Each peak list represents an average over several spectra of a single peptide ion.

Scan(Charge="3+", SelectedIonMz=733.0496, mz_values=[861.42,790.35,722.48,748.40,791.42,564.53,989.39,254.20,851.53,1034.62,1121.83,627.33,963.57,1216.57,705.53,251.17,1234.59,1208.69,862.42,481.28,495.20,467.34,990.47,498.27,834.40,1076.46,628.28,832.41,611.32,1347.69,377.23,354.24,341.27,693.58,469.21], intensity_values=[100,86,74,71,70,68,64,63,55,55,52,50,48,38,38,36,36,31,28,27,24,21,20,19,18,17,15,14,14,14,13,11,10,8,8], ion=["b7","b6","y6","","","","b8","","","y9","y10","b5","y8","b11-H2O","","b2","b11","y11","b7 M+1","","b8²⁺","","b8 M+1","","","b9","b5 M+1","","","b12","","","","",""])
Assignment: IHNDFYAQSSALQQQL(+6)VTK
Estimated confidence: near certain
Modifications: a heavy SILAC label on L16
Calculated mass: 2196.1271 Da
Protein's organism: Escherichia coli
Order taken from the database: I1-H2, N3-F5, Q14-K19

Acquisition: Source organism: Escherichia coli. Fragmented by HCD. Expect fragment mass errors of up to 0.5 m/z.